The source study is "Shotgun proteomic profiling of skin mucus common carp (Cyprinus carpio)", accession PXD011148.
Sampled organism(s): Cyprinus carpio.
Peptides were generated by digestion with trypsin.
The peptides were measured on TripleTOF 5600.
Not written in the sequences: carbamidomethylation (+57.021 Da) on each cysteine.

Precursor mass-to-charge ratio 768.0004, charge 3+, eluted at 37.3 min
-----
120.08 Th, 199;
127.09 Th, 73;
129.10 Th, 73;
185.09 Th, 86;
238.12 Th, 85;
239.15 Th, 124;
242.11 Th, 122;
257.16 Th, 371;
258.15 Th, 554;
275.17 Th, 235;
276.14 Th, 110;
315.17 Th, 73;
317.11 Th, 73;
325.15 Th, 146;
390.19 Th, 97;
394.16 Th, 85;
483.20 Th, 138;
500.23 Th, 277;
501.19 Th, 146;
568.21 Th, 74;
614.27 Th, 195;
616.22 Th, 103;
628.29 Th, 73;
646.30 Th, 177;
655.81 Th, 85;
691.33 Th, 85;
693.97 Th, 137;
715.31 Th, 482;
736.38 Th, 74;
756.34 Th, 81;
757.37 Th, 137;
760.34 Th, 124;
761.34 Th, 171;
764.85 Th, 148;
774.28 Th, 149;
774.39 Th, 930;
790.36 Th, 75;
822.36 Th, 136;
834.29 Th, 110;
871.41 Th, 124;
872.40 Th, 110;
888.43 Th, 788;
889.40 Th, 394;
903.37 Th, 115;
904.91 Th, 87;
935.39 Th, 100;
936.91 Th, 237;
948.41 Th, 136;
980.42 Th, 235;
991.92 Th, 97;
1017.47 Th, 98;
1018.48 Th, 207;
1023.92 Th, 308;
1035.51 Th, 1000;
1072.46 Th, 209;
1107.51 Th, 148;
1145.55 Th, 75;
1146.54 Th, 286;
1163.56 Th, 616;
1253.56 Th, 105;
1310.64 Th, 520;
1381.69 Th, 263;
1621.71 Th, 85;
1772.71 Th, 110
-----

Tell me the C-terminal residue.
K, that is, lysine.

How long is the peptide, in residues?
Number of residues: 20.

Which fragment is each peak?
275.17: y2 +QK
774.39: y6
888.43: y7 +N
1035.51: y8 +F
1163.56: y9 +Q
1310.64: y10 +F
655.81: y10^2+
1381.69: y11 +A
691.33: y11^2+
764.85: y12^2+ +M[Oxidation]
822.36: y13^2+ +D
936.91: y15^2+ +ND
980.42: y16^2+ +S
1023.92: y17^2+ +S
1072.46: y18^2+ +P
774.28: b8
257.16: y2-H2O
258.15: y2-NH3
757.37: y6-NH3
871.41: y7-NH3
1018.48: y8-NH3
1145.55: y9-H2O
1146.54: y9-NH3
756.34: y12-NH3^2+
790.36: y13-CH4SO^2+
238.12: b3-H2O
325.15: b4-H2O
948.41: b17-NH3^2+
185.09: int PS
242.11: int GPS
317.11: int SND
500.23: int PRMD
501.19: int PSSND
616.22: int PSSNDD
628.29: int PRMDQ
120.08: imm(F)

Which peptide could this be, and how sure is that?
TGPSSNDDM[Oxidation]AFQFNPRMDQK (0.99)

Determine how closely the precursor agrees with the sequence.
We calculate m/z 768.0003, so the error is +0.1 ppm.

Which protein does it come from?
Uncharacterized protein lgals4 isoform X3 (lgals4, A0A9R0BDJ3), residues 931 to 950; it is shared, with other genes numbering 1.